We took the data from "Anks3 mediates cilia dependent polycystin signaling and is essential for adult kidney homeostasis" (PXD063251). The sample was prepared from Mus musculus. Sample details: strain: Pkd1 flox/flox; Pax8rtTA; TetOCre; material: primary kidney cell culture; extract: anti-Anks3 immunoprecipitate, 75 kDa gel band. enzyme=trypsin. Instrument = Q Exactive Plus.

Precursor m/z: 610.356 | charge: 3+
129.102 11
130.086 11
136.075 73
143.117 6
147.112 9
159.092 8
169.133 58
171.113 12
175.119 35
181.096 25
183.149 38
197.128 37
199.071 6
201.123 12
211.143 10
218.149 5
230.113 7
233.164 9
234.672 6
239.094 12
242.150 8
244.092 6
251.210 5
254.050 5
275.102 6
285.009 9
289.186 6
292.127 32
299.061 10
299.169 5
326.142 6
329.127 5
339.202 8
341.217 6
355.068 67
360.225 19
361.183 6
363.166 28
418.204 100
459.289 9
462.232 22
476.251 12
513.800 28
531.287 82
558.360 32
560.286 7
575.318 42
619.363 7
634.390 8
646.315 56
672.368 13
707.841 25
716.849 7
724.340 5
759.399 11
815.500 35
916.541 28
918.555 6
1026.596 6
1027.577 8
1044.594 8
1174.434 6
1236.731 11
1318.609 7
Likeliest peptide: YQAVLPIQTGSIVVAAAK (99%)
PTMs: none; Molecular formula: C84H141N21O24; Theoretical neutral mass: 1828.0458 Da; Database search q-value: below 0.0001; Protein: Male-specific lethal 1 homolog (Msl1, Q6PDM1); Location: 132-149; Observed mass: 1828.046 Da; Residues the ladder does not order: Y1-Q2, G10-I12
Fragment assignments: 136.075 imm(Y), 575.318 b5, 815.500 y9, 292.127 b2, 558.360 y6, 916.541 y10, 513.800 y11-H2O^2, 363.166 b3, 462.232 b4, 360.225 y4, 672.368 b6, 201.123 y2-NH3, 130.086 y1-NH3, 1236.731 y13-H2O, 129.102 y1-H2O, 459.289 y5, 147.112 y1, 1044.594 y11, 339.202 int. PIQ, 242.150 int. VAA, 1027.577 y11-NH3, 619.363 y13-NH3^2, 1026.596 y11-H2O, 289.186 y3, 341.217 int. VVAA, 275.102 b2-NH3, 218.149 y2, 299.169 int. QAV